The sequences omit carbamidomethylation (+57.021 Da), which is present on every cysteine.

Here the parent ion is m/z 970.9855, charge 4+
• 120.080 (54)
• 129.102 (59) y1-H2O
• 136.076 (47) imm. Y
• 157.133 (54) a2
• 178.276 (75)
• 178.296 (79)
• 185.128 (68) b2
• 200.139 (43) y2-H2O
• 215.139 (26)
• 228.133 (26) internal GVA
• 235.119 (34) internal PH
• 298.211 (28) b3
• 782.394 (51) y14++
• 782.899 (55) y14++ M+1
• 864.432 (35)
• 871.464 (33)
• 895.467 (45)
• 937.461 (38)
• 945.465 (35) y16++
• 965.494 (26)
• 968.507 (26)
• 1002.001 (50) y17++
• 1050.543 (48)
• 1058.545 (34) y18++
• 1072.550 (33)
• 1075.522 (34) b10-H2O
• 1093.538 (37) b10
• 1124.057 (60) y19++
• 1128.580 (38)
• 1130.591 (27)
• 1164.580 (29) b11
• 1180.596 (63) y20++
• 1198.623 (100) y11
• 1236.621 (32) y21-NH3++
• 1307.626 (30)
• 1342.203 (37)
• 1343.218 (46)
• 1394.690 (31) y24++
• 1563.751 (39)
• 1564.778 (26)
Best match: AIIDMYTEGVADLEIMILYYPHMPPEEKEASLAK (strong, 90%)
Modifications: none
Formula: C176H274N38O54S3
Mass error: +2.7 ppm
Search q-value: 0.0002
Species: Mus musculus
Order taken from the database: A1-I2, D4-V10, D12-E14, P21-M23, P24-K34

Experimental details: Sample organism: Mus musculus. The study asks how the NMD endonuclease SMG6 acts in male germ cells and whether it links to the chromatoid body and the piRNA pathway. Testis lysates from adult mice were immunoprecipitated with anti-SMG6, anti-SMG7 or rabbit IgG control, and the bound proteins were identified by mass spectrometry. Recorded for this sample: material: chromatoid body from testis; genotype: Smg6 germ-cell conditional knockout (Ngn3-Cre); extract: DDX4 immunoprecipitation (chromatoid body isolation). Protein digestion was performed with trypsin. Instrument and fragmentation method: LTQ Orbitrap Elite, HCD.